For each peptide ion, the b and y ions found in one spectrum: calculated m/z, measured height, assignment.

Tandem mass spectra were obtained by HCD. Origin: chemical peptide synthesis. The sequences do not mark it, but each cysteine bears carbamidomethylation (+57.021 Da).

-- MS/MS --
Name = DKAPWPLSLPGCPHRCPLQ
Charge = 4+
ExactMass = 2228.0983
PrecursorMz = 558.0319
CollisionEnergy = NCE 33
ProductMz;Relative intensity (%);assignment
611.284;100;y10^2
598.298;35;b5
147.076;27;y1
711.342;25;y12^2
907.457;16;y7
348.179;10;b6^2
767.885;8;y13^2
667.826;7;y11^2
673.345;7;y5
816.411;7;y14^2
1221.562;7;y10
299.653;6;b5^2
412.219;6;b4
244.129;5;b2
315.166;5;b3
357.213;5;y3
407.859;5;y10^3
562.758;4;y9^2
260.160;3;y2
454.232;3;y7^2
544.610;3;y14^3
695.351;3;b6
810.404;3;y6
895.467;3;b8
404.721;2;b7^2
512.259;2;y13^3
517.244;2;y4
534.247;2;y8^2
808.435;2;b7
1124.509;2;y9
448.237;1;b8^2

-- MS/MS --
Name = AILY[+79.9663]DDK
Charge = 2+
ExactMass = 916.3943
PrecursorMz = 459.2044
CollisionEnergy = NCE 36
ProductMz;Relative intensity (%);assignment
733.280;100;y5
262.140;84;y2
620.196;71;y4
377.167;58;y3
147.113;33;y1
185.128;32;b2
367.144;4;y5^2
846.365;4;y6

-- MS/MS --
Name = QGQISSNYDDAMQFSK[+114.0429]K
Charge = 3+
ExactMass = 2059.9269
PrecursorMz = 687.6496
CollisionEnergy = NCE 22
ProductMz;Relative intensity (%);assignment
817.859;100;y13^2
874.401;40;y14^2
623.351;36;y4
774.343;35;y12^2
751.410;33;y5
882.450;25;y6
476.283;19;y3
1183.541;13;y9
953.487;12;y7
427.230;11;b4
673.806;11;y10^2
730.827;11;y11^2
938.431;11;y15^2
966.941;11;y16^2
1179.491;11;b11
147.113;10;y1
441.729;10;y6^2
314.146;9;b3
1068.514;9;y8
1108.454;7;b10
186.087;6;b2
715.337;6;b7
534.761;5;y8^2
389.251;4;y2
477.247;4;y7^2
993.427;4;b9

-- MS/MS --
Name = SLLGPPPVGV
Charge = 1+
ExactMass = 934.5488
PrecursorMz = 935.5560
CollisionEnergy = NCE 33
ProductMz;Relative intensity (%);assignment
468.282;100;y5
565.334;85;y6
371.229;16;y4
622.356;14;y7
201.123;3;b2
735.440;2;y8
761.456;2;b8
274.176;1;y3
314.207;1;b3

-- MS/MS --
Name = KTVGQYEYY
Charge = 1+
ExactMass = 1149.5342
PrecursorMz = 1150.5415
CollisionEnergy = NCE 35
ProductMz;Relative intensity (%);assignment
806.404;100;b7
677.362;85;b6
514.298;75;b5
345.145;73;y2
969.468;53;b8
329.218;38;b3
182.081;29;y1
230.150;27;b2
386.240;16;b4
637.250;11;y4
474.187;6;y3
921.399;5;y7
765.309;4;y5

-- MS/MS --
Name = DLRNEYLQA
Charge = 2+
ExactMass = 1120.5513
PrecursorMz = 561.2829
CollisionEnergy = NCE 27
ProductMz;Relative intensity (%);assignment
904.452;100;b7
791.368;97;b6
218.114;34;y2
628.305;28;b5
396.188;24;b6^2
452.730;22;b7^2
516.759;8;b8^2
331.198;6;y3
229.118;4;b2
314.656;3;b5^2
385.219;3;b3
1032.511;3;b8
494.261;2;y4
499.262;2;b4
893.448;2;y7

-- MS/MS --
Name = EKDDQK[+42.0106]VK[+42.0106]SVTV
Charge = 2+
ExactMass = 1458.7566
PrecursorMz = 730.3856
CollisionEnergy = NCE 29
ProductMz;Relative intensity (%);assignment
219.134;100;y2
885.431;44;b7
1055.537;31;b8
671.846;24;b11^2
571.788;22;b9^2
1241.637;21;b10
528.272;20;b8^2
1142.569;20;b9
786.363;15;b6
258.145;11;b2
575.340;9;y5
118.086;5;y1
318.202;4;y3
488.199;4;b4
616.257;4;b5
373.172;3;b3
405.234;3;y4
621.322;3;b10^2
393.685;1;b6^2

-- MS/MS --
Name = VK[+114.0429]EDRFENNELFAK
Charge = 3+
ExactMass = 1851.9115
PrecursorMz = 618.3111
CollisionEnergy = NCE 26
ProductMz;Relative intensity (%);assignment
756.360;100;y12^2
877.429;56;y13^2
688.315;27;b10^2
744.857;19;b11^2
691.839;17;y11^2
147.113;13;y1
218.150;11;y2
818.392;10;b12^2
509.751;9;b7^2
835.431;8;y7
342.214;7;b2
365.218;7;y3
566.773;6;b8^2
634.325;6;y10^2
478.302;5;y4
471.256;4;b3
721.388;4;y6
371.696;3;b5^2
623.794;3;b9^2
853.910;3;b13^2
445.230;2;b6^2
607.345;2;y5
964.473;2;y8
1018.495;2;b7

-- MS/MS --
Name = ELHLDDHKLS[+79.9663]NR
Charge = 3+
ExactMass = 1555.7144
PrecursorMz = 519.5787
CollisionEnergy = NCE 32
ProductMz;Relative intensity (%);assignment
380.193;100;b3
723.331;74;b6
417.703;69;y6^2
289.162;52;y2
175.119;41;y1
589.272;29;y9^2
608.304;29;b5
493.277;27;b4
494.746;22;b8^2
243.134;16;b2

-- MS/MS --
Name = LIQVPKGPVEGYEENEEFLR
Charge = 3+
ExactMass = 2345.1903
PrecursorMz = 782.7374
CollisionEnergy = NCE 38
ProductMz;Relative intensity (%);assignment
355.234;100;b3
936.442;87;y7
1065.485;82;y8
175.119;77;y1
807.400;74;y6
227.175;65;b2
564.314;65;y4
1285.570;65;y10
435.271;59;y3
693.357;41;y5
1414.612;29;y11
288.203;28;y2
946.955;22;y16^2
898.429;21;y15^2
1667.755;21;y14
1228.548;18;y9
454.302;12;b4
736.472;10;b7
1118.657;9;b11
1610.733;9;y13

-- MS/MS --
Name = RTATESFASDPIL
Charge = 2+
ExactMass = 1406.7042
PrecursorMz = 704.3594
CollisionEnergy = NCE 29
ProductMz;Relative intensity (%);assignment
1066.480;100;b10
342.239;40;y3
582.270;31;b11^2
793.384;19;b7
432.714;16;b8^2
864.421;15;b8
951.453;15;b9
533.744;8;b10^2
646.315;7;b6
245.186;5;y2
397.196;5;b7^2
559.283;5;b5
1276.617;5;b12
132.102;4;y1
457.266;4;y4
1163.533;4;b11
476.230;3;b9^2
430.241;2;b4
329.193;1;b3

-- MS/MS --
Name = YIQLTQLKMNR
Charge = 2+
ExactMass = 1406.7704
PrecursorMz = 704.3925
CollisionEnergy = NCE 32
ProductMz;Relative intensity (%);assignment
890.488;100;y7
1131.630;84;y9
1003.572;80;y8
405.213;59;b3
566.319;55;y9^2
789.440;41;y6
548.297;34;y4
661.381;34;y5
277.155;30;b2
622.861;30;y10^2
420.202;25;y3
175.119;16;y1
289.162;14;y2
445.747;14;y7^2
502.289;5;y8^2
518.297;5;b4